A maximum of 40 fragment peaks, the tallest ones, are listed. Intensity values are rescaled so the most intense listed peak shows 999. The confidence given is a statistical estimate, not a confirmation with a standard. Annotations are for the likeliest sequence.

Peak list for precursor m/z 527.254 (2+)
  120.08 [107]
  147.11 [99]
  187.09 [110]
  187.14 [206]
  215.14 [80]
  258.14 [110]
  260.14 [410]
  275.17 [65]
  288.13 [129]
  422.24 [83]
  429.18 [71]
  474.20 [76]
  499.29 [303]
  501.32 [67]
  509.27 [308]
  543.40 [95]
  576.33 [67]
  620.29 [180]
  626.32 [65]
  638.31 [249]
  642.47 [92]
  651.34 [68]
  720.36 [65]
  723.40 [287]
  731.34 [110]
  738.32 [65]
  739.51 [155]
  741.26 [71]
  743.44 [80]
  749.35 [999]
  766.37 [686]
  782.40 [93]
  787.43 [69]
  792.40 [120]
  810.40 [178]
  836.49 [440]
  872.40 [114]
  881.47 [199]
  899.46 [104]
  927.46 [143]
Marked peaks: Imm-F = 120.08, y1 = 147.11, y2-NH3 = 258.14, a2 = 260.14, y2 = 275.17, b2 = 288.13, y3 = 422.24, y4 = 509.27, y5 = 638.31, y6-NH3 = 749.35, y6 = 766.37
Rank 1: TWQESFQK [99%]
Mods: none
Monoisotopic mass: 1052.4927 Da
Matched intensity: 46%
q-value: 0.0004
Order not fixed by the main ion series: T1-W2

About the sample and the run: Taxon: Polytomella sp. SAG 198.80. Experimental condition: strain: SAG 198.80; material: cells; medium: HAP medium with acetate (1 gC/L); time: exponential growth phase. Peptides were generated by digestion with trypsin. Recorded on Q Exactive HF.